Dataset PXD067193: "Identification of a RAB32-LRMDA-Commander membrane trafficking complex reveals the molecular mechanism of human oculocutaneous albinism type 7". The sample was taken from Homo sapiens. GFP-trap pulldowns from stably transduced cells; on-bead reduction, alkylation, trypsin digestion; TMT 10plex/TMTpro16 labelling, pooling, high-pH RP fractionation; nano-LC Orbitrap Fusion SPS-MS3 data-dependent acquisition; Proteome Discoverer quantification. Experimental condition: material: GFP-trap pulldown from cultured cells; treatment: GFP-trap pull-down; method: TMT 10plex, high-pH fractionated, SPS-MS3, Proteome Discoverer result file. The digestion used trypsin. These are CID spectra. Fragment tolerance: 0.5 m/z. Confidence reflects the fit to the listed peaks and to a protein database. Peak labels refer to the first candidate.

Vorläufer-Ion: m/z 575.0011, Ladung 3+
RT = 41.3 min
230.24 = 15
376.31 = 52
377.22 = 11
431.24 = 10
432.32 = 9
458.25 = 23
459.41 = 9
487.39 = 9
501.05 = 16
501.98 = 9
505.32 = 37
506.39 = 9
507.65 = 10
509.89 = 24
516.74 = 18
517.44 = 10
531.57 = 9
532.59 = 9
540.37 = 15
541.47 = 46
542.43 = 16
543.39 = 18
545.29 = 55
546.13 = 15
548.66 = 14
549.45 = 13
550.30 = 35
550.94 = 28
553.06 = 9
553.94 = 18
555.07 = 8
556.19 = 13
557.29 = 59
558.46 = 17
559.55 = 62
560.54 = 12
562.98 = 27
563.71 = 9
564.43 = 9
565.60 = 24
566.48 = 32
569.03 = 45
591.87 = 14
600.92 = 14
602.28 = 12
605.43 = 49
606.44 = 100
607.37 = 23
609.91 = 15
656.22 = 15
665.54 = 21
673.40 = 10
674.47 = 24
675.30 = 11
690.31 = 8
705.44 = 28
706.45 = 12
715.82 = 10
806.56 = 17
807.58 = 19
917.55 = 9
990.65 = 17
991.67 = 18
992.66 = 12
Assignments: 376.31 = y1 +K(tmt), 505.32 = y2 +E, 606.44 = y3 +T, 705.44 = y4 +V, 806.56 = y5 +T, 541.47 = y10(3+), 673.40 = b4, 917.55 = b6 +ED, 509.89 = b7(2+) +T, 559.55 = b8(2+) +V, 609.91 = b9(2+) +T, 674.47 = b10(2+) +E, 550.30 = b8-H2O(2+), 569.03 = prec-H2O(3+), 377.22 = y1+i, 506.39 = y2+i, 607.37 = y3+i, 706.45 = y4+i
Candidate sequences: {"TTLK(tmt)EDTVTEK(tmt)": "confident, 98%"}
Chemical formula: C69[13C]8H133N15[15N]2O26; Precursor mass error: -0.1 ppm; Explained intensity: 42%; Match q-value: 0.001; Protein match: Ubiquitin-conjugating enzyme E2 variant 3 (UEVLD, Q8IX04); Taxon: Homo sapiens; Neutral mass: 1721.981 Da